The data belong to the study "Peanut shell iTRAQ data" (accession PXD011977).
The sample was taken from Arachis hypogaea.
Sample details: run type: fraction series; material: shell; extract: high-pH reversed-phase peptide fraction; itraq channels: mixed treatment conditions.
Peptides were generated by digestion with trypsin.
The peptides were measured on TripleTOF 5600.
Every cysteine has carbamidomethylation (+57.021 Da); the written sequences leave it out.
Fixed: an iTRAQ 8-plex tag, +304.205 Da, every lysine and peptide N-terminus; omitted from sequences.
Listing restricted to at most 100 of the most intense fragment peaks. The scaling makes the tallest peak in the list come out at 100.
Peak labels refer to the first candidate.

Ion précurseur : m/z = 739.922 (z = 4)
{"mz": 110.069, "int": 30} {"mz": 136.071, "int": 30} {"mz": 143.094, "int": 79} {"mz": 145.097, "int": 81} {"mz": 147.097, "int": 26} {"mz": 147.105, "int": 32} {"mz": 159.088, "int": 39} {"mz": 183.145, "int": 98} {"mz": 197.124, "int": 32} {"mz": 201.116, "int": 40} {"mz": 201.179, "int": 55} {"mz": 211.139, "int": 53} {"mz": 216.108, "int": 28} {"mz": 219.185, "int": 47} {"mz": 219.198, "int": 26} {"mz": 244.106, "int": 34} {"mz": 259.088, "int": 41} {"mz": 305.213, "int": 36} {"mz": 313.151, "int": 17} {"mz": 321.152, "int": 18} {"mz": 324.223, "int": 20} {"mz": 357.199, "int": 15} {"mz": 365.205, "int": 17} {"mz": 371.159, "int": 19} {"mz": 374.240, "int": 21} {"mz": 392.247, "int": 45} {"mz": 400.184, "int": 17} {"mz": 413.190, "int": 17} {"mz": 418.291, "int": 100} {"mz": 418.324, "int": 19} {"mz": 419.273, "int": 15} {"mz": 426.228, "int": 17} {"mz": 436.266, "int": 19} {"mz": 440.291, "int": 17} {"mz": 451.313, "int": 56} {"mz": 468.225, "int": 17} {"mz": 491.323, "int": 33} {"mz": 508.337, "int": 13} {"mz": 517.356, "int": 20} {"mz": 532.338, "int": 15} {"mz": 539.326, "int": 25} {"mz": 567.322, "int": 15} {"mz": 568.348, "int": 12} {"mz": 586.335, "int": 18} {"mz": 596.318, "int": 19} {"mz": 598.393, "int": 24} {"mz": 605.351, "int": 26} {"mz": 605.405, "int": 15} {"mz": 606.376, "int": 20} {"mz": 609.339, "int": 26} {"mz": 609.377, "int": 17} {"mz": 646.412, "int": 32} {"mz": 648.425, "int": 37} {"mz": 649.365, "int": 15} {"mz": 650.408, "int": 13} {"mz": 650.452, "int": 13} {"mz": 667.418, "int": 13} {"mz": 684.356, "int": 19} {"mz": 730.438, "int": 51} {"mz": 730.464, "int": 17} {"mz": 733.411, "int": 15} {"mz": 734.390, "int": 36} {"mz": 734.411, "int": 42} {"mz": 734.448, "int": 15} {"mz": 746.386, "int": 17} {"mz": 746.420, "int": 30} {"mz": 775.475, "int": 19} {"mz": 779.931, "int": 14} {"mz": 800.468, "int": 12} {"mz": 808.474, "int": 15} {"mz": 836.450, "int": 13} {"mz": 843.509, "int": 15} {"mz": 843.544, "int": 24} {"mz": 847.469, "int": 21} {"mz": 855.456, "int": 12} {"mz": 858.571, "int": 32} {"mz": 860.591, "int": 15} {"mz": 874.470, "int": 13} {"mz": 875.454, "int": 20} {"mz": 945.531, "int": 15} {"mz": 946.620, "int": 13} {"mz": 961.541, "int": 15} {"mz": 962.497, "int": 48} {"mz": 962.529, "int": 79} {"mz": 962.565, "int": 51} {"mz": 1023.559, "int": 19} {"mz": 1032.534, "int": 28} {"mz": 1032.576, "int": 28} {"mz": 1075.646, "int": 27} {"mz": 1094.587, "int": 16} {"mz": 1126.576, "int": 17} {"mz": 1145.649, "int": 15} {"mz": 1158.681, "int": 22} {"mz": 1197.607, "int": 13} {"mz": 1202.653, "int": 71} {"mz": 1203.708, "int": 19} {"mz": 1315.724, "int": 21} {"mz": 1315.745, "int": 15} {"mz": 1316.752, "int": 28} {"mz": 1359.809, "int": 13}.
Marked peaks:
H immonium: 110.069
tag ion: 305.213
y2-NH3: 321.152
b1: 392.247
b3: 605.351
y5: 609.339
y12-H2O^2: 649.365
b4: 734.390
y6: 746.386
y15^2: 836.450
b5: 847.469
y7: 874.470
b6: 962.497
y9: 1032.534
y12: 1315.724
Call: SVNELDLPILGWLGLSAQHGTIYR
Estimated confidence: probable, 90%
Modified residues: only the fixed ones
Monoisotopic mass: 2955.6125 Da
Cleavages seen: 11 of 23
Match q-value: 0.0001
Neutral mass: 2955.659 Da